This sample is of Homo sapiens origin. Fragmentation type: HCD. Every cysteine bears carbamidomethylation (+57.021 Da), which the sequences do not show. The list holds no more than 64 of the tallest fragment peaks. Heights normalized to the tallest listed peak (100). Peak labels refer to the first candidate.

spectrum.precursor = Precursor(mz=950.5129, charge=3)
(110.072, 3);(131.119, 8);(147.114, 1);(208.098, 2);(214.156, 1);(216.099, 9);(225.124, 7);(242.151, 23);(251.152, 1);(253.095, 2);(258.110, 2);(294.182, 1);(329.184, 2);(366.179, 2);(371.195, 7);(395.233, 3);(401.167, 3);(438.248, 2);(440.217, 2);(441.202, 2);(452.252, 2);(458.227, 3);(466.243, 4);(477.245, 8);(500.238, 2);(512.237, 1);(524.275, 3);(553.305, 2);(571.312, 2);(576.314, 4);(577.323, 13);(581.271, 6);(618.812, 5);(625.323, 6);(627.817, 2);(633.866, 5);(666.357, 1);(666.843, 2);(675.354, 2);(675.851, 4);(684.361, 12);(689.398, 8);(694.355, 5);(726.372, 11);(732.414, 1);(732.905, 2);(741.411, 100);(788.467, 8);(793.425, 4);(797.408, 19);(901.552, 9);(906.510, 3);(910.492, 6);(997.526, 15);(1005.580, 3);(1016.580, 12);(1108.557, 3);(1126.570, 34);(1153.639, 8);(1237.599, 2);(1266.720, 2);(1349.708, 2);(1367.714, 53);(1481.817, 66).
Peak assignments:
1367.714	y12
1126.570	y10
797.408	y7
997.526	y9
684.361	y12++
726.372	y6
371.195	int. LQE
910.492	b8
625.323	y5
618.812	y11-H2O++
675.851	y12-NH3++
1108.557	y10-H2O
395.233	y3
458.227	int. LQES
524.275	y4
1237.599	y11-NH3
627.817	y11++
675.354	y12-H2O++
1349.708	y12-H2O
294.182	y2
147.114	y1
Candidate: N[Deamidated]LPPYARPRFLRLQESLATTETFK
Assignment confidence: 0.65
Competing matches: NLPPYARPRFLRLQESLATTETFK as its M+1 isotope, 0.15; NLPPYARPRFLRLQ[Deamidated]ESLATTETFK, 0.05
Protein match: Long-chain fatty acid transport protein 3 (SLC27A3, Q5K4L6)
Taxon: Homo sapiens